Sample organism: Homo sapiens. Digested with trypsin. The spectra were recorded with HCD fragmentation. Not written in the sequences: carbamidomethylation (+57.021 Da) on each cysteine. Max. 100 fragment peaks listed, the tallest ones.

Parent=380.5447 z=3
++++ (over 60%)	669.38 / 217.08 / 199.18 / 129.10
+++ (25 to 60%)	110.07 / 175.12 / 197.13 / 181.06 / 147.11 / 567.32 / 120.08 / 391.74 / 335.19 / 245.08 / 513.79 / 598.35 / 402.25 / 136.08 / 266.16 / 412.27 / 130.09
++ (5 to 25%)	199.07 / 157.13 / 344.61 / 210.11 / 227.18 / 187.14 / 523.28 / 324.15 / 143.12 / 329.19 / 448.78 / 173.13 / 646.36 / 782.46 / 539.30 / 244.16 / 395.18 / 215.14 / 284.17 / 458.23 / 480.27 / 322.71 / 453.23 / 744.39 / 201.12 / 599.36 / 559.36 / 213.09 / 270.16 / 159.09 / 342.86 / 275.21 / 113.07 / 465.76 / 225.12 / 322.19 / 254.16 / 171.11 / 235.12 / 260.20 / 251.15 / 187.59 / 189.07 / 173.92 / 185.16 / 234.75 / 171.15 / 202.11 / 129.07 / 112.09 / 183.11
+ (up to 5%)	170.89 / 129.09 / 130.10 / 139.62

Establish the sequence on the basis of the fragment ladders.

At charge 3+, a precursor m/z of 380.5447 gives a neutral mass of 1138.612 Da.

The y series goes from the C-terminus, and its starting value is water plus a proton (19.018):
y1 147.11: +128.09 = K
y2 275.21: +128.10 = K
y3 412.27: +137.06 = H
y4 598.35: +186.08 = W
y5 669.38: +71.03 = A
y6 782.46: +113.08 = L/I
What remains between the final y ion and the whole peptide (MH+)? 357.16 = residues left unassigned

Reading, N- to C-terminus: <357.16>LAWHKK (unresolved stretches are given as masses). Mass does not tell L from I, so L stands for either.

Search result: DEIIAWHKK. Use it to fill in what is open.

DEI accounts for the 357.16 gap (calc. 357.154).
The whole peptide comes to 1138.613 Da, against 1138.612 measured.

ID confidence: very strong
Peaks accounted for:
669.38,y5
217.08,a2
129.10,y1-H2O
110.07,immonium H
147.11,y1
391.74,y6 2+
335.19,y5 2+
245.08,b2
598.35,y4
412.27,y3
130.09,y1-NH3
523.28,internal AWHK
782.46,y6
395.18,internal AWH
453.23,b4-H2O
159.09,immonium W
275.21,y2